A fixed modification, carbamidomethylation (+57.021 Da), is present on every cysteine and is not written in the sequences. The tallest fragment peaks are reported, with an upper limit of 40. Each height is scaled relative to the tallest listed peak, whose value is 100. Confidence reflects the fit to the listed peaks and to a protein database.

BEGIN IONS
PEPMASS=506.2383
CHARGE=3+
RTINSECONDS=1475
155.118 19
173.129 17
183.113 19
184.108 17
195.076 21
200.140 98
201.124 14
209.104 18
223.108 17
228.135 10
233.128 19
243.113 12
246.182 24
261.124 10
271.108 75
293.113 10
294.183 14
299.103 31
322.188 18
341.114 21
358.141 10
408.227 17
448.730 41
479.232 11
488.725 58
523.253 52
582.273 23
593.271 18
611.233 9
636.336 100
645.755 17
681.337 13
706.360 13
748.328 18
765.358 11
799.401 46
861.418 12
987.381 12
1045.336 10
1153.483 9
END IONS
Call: ISYYEIYEGHDK
How sure: 0.90
Other contenders: n/a
Mods: none | Calculated mass: 1515.6882 Da | Precursor error: +3.2 ppm | Intensity explained: 8% | Bond coverage: 3 of 11 | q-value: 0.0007 | Order taken from the database: I1-S2, Y3-E5, Y7-K12
Assigned peaks: a2 (173.129) | b2-H2O (183.113) | b2 (201.124) | y6 (748.328) | y7 (861.418)

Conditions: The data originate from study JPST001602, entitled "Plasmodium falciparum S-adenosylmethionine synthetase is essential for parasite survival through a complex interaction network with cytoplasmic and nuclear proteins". The sample: organism: Plasmodium falciparum; strain: NF54; extract: streptavidin pull-down of biotinylated proteins; method: nanoLC-MS/MS Orbitrap Exploris 480 DDA positive mode. The digesting enzyme was trypsin. Fragment ions were generated by HCD.